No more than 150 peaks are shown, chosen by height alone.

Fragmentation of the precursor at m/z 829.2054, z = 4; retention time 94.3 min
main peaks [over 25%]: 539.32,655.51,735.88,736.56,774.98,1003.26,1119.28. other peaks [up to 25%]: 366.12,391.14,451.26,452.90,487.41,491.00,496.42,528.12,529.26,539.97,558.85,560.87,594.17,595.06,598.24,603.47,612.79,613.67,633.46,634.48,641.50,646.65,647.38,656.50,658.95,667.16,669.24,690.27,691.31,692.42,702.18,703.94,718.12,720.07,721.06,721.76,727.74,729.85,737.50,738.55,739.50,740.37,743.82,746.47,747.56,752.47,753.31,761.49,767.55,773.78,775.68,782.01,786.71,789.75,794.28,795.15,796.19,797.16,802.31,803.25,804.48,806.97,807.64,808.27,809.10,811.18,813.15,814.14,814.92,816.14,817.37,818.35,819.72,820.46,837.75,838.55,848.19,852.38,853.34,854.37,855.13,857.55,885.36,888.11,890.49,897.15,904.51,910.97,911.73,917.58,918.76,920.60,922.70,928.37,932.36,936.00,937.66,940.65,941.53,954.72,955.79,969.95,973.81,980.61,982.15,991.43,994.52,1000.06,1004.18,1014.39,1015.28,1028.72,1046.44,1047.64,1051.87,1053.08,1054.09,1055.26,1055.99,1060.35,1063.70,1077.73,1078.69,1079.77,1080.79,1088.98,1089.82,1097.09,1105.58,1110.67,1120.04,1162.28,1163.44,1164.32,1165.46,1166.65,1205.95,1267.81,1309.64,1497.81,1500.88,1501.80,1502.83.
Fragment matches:
- y_4^2, 539.32
- y_13^2, 1003.26
- b_9^2, 655.51
- y_16^3, 774.98
- b_18^2, 1119.28
- y_8^2, 761.49
- b_14-H2O^2, 888.11
- y_4, 1077.73
- y_9^2, 811.18
- b_11-H2O^2, 738.55
- b_12-H2O^2, 795.15
- y_11^2, 910.97
- y_4 13C, 1078.69
- y_1, 451.26
- b_9, 1309.64
- b_5, 904.51
- y_3, 980.61
Match: (tmtpro)-METTHSFGNPSISVSTQQPPK(tmtpro)K(tmtpro) (99%)
Formula: C127[13C]21H240N32[15N]6O44S
Precursor neutral mass: 3312.792 Da
Order not shown by the fragments: M1-H5, F7-N9, P10-S11, I12-S13, S15-Q18, P20-K21

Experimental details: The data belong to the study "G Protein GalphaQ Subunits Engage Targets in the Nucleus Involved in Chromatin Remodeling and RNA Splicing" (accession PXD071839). The sample analysed here came from Homo sapiens. The sample: strain: HEK293A; material: cells; extract: streptavidin pulldown of biotinylated proteins; multiplexed conditions: Galphaq(Q209L)-TurboID, Galphaq(wild type)-TurboID, TurboID-CaaX control. Digestion of the proteins employed trypsin. Fragmentation: CID; instrument: Orbitrap Fusion. Low-resolution MS/MS; allow 0.5 m/z on fragment masses.